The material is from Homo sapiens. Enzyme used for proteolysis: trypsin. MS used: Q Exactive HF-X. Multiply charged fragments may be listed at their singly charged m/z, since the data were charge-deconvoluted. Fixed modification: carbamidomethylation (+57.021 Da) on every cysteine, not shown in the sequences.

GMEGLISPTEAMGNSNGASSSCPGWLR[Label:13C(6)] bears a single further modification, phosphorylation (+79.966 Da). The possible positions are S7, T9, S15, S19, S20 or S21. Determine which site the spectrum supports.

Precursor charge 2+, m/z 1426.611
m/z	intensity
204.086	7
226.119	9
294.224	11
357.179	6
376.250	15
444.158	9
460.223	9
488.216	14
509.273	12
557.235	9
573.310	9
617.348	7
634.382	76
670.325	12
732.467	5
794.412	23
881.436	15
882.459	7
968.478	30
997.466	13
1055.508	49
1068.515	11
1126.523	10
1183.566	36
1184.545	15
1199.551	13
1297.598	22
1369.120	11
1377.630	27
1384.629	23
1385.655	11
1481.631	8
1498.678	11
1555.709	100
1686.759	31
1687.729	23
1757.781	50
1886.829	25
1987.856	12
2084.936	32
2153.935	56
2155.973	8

Result: site S7, GMEGLIS[Phospho]PTEAMGNSNGASSSCPGWLR[Label:13C(6)]. y19 at 1987.856 and y20 at 2084.936 can be matched with the modification on S7, but not with it on T9. Placement on S7 fits y15 at 1555.709, y17 at 1757.781 and y20 at 2084.936; placement on S15 does not. S7, not S19, is consistent with y9 at 1055.508, y15 at 1555.709 and y17 at 1757.781.

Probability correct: 0.99
Peak assignments: 294.22 = y2 +LR[Label:13C(6)], 634.38 = y5 +PGW, 794.41 = y6 +C, 881.44 = y7 +S, 968.48 = y8 +S, 1055.51 = y9 +S, 1126.52 = y10 +A, 1183.57 = y11 +G, 1297.60 = y12 +N, 1384.63 = y13 +S, 1498.68 = y14 +N, 1555.71 = y15 +G, 1686.76 = y16 +M, 1757.78 = y17 +A, 1886.83 = y18 +E, 1987.86 = y19 +T, 2084.94 = y20 +P, 488.22 = b5, 617.35 = y5-NH3, 1481.63 = y14-NH3, 2153.94 = y21-H3PO4, 670.33 = b7-H3PO4, 997.47 = b10-H3PO4, 1068.52 = b11-H3PO4, 1199.55 = b12-H3PO4, 460.22 = a5, 1377.63 = prec-H3PO4^2